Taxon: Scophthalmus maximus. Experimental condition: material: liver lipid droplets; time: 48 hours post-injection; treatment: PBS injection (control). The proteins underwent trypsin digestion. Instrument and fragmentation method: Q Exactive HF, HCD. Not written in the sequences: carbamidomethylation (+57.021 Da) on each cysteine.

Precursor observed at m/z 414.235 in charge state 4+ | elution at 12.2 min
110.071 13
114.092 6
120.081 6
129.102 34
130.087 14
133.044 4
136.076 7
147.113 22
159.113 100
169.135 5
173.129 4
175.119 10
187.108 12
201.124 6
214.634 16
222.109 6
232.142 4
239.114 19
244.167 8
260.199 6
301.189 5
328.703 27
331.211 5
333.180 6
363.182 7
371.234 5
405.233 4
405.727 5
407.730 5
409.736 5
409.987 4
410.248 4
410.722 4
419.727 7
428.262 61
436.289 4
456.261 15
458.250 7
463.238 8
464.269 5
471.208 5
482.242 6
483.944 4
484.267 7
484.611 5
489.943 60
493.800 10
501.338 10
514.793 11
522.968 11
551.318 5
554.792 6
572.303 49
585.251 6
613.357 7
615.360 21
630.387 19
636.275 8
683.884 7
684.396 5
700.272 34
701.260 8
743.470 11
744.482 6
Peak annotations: 147.11 y1 +K | 260.20 y2 +L | 501.34 y4 +IQ | 630.39 y5 +E | 743.47 y6 +L | 436.29 y7^2 +K | 493.80 y8^2 +D | 551.32 y9^2 +D | 615.36 y10^2 +K | 683.88 y11^2 +H | 456.26 y11^3 | 489.94 y12^3 +T | 522.97 y13^3 +V | 187.11 b2 +SV | 129.10 y1-H2O | 130.09 y1-NH3 | 371.23 y3-NH3 | 613.36 y5-NH3 | 159.11 a2 | 409.74 parent-H2O^4 | 173.13 internal VT-CO | 201.12 internal VT | 239.11 internal TH | 110.07 imm H | 409.99 parent-H2O^4 M+1
Suggested sequence: SVTHKDDKLEIQLK
Estimated confidence: near certain
PTMs: none
Chemical formula: C72H124N20O24
Theoretical neutral mass: 1652.9097 Da
Bond coverage: 12 of 13
Neutral mass: 1652.911 Da